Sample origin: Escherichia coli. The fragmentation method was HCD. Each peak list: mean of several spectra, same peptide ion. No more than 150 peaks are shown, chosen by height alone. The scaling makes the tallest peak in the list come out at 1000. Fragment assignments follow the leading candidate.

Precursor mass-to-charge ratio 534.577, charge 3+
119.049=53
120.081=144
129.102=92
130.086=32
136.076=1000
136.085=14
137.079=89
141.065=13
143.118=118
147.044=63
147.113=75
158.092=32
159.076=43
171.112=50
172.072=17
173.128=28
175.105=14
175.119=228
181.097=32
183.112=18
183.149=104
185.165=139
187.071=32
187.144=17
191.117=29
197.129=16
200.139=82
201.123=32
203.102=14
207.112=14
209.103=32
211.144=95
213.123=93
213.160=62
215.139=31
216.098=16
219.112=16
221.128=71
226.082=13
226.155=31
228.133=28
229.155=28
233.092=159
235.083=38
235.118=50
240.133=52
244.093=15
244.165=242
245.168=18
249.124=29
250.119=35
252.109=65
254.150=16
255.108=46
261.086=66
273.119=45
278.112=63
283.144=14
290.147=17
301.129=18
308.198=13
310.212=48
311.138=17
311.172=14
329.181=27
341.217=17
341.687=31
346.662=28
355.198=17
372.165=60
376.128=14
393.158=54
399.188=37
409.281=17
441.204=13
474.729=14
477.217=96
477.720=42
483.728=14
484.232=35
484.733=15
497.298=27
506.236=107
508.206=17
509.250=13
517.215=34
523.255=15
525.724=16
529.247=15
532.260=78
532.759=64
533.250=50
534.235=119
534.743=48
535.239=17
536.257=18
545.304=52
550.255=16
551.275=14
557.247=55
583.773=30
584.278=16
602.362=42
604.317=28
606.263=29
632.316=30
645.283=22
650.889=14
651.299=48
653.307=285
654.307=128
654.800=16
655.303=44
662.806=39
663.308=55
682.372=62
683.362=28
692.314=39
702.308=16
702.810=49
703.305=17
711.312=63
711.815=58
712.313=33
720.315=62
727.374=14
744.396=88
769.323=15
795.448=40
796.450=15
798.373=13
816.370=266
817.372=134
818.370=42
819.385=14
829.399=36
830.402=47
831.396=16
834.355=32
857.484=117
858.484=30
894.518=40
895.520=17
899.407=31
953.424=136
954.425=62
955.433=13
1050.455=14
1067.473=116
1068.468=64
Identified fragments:
y(1) +R 175.119
y(2) +D 290.147
y(3) +C 393.158
y(4) +L 506.236
y(5) +F 653.307
y(6) +Y 816.370
y(7) +H 953.424
y(7) 2+ 477.217
y(8) +N 1067.473
y(9) 2+ +V 583.773
y(11) 2+ +GT 662.806
b(2) +YN 278.112
y(1)-NH3 158.092
y(2)-NH3 273.119
y(3)-NH3 376.128
y(8)-NH3 1050.455
y(8)-NH3 2+ 525.724
y(12)-NH3 2+ 711.312
b(2)-NH3 261.086
b(7)-NH3 769.323
a(2) 250.119
internal GT-H2O 141.065
internal GT 159.076
internal NG 172.072
internal TV-CO 173.128
internal TV-H2O 183.112
internal TV 201.123
internal NH 252.109
internal YF-CO 283.144
internal HY 301.129
internal YF 311.138
imm. F 120.081
imm. Y 136.076
imm. Y isotope 137.079
y(7) 2+ isotope 477.720
y(9) 2+ isotope 584.278
y(5) isotope 654.307
y(5) 2nd isotope 655.303
y(11) 2+ isotope 663.308
y(12)-NH3 2+ isotope 711.815
y(12)-NH3 2+ 2nd isotope 712.313
y(6) isotope 817.372
y(6) 2nd isotope 818.370
y(6) 3rd isotope 819.385
y(7) isotope 954.425
y(7) 2nd isotope 955.433
y(8) isotope 1068.468
Sequences that fit:
1. YNGTVNHYFLCDR | very strong, 99%
Elemental formula: C71H100N20O21S
Calculated monoisotopic mass: 1600.7093 Da
Bonds covered: 10 of 12
From protein: NADH-quinone oxidoreductase subunit G (nuoG, P33602)
Taxon: Escherichia coli
Order not shown by the fragments: Y1-N2, G3-T4